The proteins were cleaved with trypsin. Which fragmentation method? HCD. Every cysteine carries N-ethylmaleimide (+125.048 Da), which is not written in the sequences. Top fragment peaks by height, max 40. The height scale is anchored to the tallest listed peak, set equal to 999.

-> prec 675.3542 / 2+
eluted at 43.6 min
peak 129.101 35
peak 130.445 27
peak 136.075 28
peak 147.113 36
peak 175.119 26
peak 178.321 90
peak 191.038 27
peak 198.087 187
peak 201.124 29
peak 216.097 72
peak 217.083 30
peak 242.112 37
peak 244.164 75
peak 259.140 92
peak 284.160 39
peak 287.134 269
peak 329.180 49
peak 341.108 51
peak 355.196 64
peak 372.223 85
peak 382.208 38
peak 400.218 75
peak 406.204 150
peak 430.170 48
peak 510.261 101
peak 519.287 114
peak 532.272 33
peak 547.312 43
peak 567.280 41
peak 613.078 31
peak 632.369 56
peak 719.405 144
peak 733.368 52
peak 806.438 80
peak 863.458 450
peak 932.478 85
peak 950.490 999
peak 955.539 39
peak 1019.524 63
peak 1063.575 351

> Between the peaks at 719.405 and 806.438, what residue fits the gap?
A difference of 87.033 is observed; it matches serine (S), residue mass 87.032.

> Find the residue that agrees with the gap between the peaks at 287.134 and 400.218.
Subtraction gives 113.084, which matches the residue mass of leucine or isoleucine (L/I) (113.084).

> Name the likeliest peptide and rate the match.
ASGALSGSSIISSGR (confidence 99%)

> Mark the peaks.
m/z 175.12: y1+
m/z 198.09: b3-H2O+
m/z 201.12: LS internal
m/z 216.10: b3+
m/z 259.14: a4+
m/z 287.13: b4+
m/z 329.18: SGAL internal
m/z 372.22: a5+
m/z 382.21: b5-H2O+
m/z 400.22: b5+
m/z 406.20: y4+
m/z 519.29: y5+
m/z 632.37: y6+
m/z 719.41: y7+
m/z 806.44: y8+
m/z 863.46: y9+
m/z 932.48: y10-H2O+
m/z 950.49: y10+
m/z 1063.58: y11+